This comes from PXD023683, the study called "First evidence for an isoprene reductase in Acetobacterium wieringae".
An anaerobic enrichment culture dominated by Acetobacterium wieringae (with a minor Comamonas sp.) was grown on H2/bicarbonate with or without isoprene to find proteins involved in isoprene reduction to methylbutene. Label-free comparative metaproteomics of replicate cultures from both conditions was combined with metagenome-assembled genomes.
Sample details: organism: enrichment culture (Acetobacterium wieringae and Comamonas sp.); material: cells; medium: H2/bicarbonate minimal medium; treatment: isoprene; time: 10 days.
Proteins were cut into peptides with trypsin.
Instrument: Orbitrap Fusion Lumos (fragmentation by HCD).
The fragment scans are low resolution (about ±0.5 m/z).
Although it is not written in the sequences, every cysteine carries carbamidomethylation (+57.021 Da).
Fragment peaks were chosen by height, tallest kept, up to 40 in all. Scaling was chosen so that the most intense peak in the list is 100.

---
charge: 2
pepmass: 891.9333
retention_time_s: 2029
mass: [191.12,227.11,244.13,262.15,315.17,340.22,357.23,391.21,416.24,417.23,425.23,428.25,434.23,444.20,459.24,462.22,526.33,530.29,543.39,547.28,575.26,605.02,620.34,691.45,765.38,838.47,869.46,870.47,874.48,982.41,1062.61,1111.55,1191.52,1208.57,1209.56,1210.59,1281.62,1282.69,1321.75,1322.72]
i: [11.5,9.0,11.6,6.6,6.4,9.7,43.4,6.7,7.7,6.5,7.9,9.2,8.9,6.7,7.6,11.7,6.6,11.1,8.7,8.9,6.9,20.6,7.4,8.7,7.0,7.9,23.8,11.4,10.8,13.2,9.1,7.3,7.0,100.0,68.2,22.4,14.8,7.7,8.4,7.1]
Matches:
- AFGGELPEISQQTYDK [99%]
Theoretical neutral mass: 1781.8472 Da
Precursor error: +2.7 ppm
Matched intensity: 63%
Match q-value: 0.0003
Observed mass: 1781.852 Da
Peaks accounted for: y2+ (262.15), y3+ (425.23), y4+ (526.33), y7+ (869.46), y8+ (982.41), y10+ (1208.57), y10++ (605.02), y11+ (1321.75), b5+ (462.22), b6+ (575.26), y2-H2O+ (244.13), y6-NH3+ (765.38), y10-NH3+ (1191.52), b4-H2O+ (315.17), b5-H2O+ (444.20), a2+ (191.12), a5+ (434.23), a6+ (547.28), y7+ isotope (870.47), y10+ isotope (1209.56), y11+ isotope (1322.72)